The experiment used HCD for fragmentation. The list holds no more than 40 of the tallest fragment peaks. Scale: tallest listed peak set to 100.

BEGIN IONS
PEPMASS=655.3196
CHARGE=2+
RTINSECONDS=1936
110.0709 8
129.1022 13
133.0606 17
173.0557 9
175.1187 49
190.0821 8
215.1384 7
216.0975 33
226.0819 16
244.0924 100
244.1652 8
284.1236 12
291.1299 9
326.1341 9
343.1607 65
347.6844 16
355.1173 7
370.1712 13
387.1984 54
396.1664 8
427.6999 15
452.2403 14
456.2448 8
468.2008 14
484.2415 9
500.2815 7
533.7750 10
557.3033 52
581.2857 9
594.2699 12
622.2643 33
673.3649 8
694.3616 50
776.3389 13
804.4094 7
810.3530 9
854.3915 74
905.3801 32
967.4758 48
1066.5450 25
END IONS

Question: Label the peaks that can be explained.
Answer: y1 (175.1187) | y3 (387.1984) | y4 (500.2815) | y5 (557.3033) | y6 (694.3616) | y6(2+) (347.6844) | y7 (854.3915) | y7(2+) (427.6999) | y8 (967.4758) | y8(2+) (484.2415) | y9 (1066.5450) | y9(2+) (533.7750) | b2 (244.0924) | b3 (343.1607) | b4 (456.2448) | b7 (810.3530) | y3-17 (370.1712) | b2-18 (226.0819) | b3-17 (326.1341) | a2 (216.0975) | internal C(cam)HG (355.1173) | internal IC(cam)HG (468.2008) | imm. H (110.0709)

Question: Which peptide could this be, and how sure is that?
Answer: NEVIC(cam)HGIPDR (confidence 99%)

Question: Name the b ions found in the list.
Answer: b2, b3, b4 and b7.

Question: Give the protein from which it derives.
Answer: Methionine aminopeptidase 1 (METAP1, P53582), residues 198 to 208.